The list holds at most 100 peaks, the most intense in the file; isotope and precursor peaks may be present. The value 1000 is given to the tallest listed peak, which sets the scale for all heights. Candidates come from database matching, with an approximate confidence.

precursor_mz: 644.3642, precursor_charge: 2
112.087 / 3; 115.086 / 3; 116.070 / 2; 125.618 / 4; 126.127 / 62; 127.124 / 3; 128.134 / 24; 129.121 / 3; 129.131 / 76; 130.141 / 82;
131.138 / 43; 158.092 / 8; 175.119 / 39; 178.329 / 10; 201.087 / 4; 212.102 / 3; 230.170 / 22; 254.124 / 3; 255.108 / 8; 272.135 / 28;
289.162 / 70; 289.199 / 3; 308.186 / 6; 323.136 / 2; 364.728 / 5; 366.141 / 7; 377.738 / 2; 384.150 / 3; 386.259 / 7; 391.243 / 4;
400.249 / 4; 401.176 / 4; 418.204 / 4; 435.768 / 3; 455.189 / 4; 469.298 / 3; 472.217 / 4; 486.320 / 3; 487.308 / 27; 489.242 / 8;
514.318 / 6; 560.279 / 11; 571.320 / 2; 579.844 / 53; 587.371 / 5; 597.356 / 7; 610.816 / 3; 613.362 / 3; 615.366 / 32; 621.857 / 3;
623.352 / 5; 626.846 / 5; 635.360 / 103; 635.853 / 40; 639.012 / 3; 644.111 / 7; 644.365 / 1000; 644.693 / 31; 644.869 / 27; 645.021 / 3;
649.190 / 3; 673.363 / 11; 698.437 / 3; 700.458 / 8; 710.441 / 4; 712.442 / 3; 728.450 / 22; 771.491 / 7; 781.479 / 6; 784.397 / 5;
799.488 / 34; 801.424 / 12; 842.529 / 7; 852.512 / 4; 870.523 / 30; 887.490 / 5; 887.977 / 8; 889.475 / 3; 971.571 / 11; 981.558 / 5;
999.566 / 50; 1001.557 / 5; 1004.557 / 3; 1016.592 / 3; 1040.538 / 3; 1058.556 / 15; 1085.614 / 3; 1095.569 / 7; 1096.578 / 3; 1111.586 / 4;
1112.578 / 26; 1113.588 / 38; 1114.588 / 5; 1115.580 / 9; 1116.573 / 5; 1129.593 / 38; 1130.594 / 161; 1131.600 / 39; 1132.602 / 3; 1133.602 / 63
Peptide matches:
1. EK(+229.16)QLAAENR, probability 0.99
PTMs: a TMT 6/10/11-plex tag on K2 | Molecular formula: C51[13C]4H95N16[15N]O18 | Calculated mass: 1286.7146 Da | Mass error: -0.5 ppm | Share of listed intensity explained: 77% | Bonds covered: 8 of 8 | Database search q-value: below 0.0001 | From protein: Myosin-9 (MYH9, P35579) | Location: 859-867 | Measured neutral mass: 1286.714 Da
Fragment ions: 112.087 [imm R-NH3]; 126.127 [reporter]; 127.124 [reporter]; 128.134 [reporter]; 129.131 [reporter]; 130.141 [reporter]; 131.138 [reporter]; 158.092 [y1-NH3]; 175.119 [y1]; 201.087 [internal-AE]; 230.170 [cleaved tag]; 272.135 [y2-NH3]; 289.162 [y2]; 364.728 [b4^2]; 391.243 [b5-H2O^2]; 400.249 [b5^2]; 401.176 [y3-NH3]; 418.204 [y3]; 435.768 [b6^2]; 469.298 [b2-H2O]; 472.217 [y4-NH3]; 486.320 [internal-K(+229.16)Q]; 487.308 [b2]; 489.242 [y4]; 560.279 [y5]; 579.844 [y8^2]; 587.371 [a3]; 597.356 [b3-H2O]; 615.366 [b3]; 635.360 [precursor-H2O^2]; 635.853 [precursor-NH3^2]; 644.365 [precursor^2]; 644.869 [precursor^2 isotope]; 673.363 [y6]; 700.458 [a4]; 710.441 [b4-H2O]; 728.450 [b4]; 771.491 [a5]; 781.479 [b5-H2O]; 784.397 [y7-NH3]; 799.488 [b5]; 801.424 [y7]; 842.529 [a6]; 852.512 [b6-H2O]; 870.523 [b6]; 971.571 [a7]; 981.558 [b7-H2O]; 999.566 [b7]

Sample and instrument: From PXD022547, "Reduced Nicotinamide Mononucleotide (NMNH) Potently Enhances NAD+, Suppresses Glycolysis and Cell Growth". Sample origin: Homo sapiens. Conditions of this sample: material: cultured cells. Enzymatic digestion was performed using trypsin. Instrument used: Orbitrap Fusion Lumos. Fragmentation used: HCD.